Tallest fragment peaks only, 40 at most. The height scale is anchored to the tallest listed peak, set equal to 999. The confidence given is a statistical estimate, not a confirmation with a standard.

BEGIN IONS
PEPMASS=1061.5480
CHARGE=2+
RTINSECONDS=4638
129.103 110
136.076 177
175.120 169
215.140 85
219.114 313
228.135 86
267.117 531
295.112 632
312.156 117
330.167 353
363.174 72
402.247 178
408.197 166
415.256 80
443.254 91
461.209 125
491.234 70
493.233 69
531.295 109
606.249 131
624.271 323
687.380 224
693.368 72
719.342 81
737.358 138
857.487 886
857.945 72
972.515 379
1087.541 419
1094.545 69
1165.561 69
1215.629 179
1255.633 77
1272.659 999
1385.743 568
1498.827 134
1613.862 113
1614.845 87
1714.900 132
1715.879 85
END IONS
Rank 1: YMITDIIGKDDGLGVENLR
Estimated confidence: 0.99
Not ruled out: -
Modified residues: none
Theoretical neutral mass: 2121.0776 Da
Precursor mass error: +1.8 ppm
Intensity explained: 86%
Protein: Acetyl-CoA carboxylase 2 (ACACB, O00763)
Position in protein: 1891-1909
Species: Homo sapiens
Order not shown by the fragments: Y1-M2, G12-L13, G14-V15, N17-L18
Labelled peaks: Y immonium (136.076); y_1 (175.120); internal IT (215.140); internal NL (228.135); a_2 (267.117); b_2 (295.112); internal ITD-H2O (312.156); internal ITD (330.167); y_3 (402.247); b_3 (408.197); internal ITDI (443.254); internal MITD (461.209); b_4-H2O (491.234); y_4 (531.295); b_5 (624.271); y_6 (687.380); b_6-H2O (719.342); b_6 (737.358); y_8 (857.487); y_9 (972.515); y_10 (1087.541); y_11 (1215.629); y_12-NH3 (1255.633); y_12 (1272.659); y_13 (1385.743); y_14 (1498.827); y_15 (1613.862); y_16 (1714.900)

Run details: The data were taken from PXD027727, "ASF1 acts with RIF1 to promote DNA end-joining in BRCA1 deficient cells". Organism(s): Homo sapiens. The digestion used trypsin. The instrument in this experiment was Q Exactive HF; ions were fragmented by HCD.